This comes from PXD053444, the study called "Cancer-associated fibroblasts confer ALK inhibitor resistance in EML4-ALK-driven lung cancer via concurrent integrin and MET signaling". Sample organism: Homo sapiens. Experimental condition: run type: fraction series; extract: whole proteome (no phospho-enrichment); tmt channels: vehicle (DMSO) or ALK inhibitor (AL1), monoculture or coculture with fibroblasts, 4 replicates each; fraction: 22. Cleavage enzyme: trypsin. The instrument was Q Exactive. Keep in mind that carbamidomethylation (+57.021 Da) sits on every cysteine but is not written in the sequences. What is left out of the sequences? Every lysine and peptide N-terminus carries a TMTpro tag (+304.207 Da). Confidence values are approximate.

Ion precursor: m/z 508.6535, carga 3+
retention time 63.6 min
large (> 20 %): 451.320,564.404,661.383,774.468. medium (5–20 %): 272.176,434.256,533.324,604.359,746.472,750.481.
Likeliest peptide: EVAGLWIK, firm
PTMs: only the fixed ones; Monoisotopic mass: 1522.9368 Da; Share of listed intensity explained: 96%; Backbone bonds with an ion: 7 of 7; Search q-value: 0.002; Protein: Ganglioside GM2 activator (GM2A, P17900); Location: 89-96; Protein's organism: Homo sapiens; Observed mass: 1522.939 Da; Order not fixed by the main ion series: none
Peak labels:
451.320,y_1
774.468,b_5
661.383,b_4
564.404,y_2
746.472,a_5
604.359,b_3
750.481,y_3
533.324,b_2
434.256,b_1